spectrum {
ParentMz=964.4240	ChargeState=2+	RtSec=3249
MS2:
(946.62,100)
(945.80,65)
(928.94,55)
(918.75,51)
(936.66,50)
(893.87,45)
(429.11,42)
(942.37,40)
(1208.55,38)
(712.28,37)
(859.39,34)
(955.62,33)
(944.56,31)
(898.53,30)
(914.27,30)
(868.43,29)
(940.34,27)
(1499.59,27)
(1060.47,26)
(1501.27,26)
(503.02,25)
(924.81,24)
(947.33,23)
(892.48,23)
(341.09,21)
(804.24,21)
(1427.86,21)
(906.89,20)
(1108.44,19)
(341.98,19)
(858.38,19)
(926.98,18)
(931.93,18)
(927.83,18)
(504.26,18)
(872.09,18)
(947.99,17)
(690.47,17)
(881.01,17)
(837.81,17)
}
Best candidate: AGSNVM(diox)QTFTFYASEDK (weak)
Annotation:
  928.94 y16^2+
  429.11 b5
  1208.55 y10
  712.28 y6
  859.39 y7
  955.62 p-H2O^2+
  940.34 a9
  1499.59 y12
  804.24 b8-NH3

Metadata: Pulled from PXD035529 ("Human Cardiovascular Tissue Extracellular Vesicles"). Conditions of this sample: organism: Homo sapiens; material: carotid artery tissue extracellular vesicles. The sample was digested using trypsin. The peptide ions were fragmented by CID; the mass spectrometer was Orbitrap Fusion Lumos. Fragment masses are of low resolution, good to about 0.5 m/z.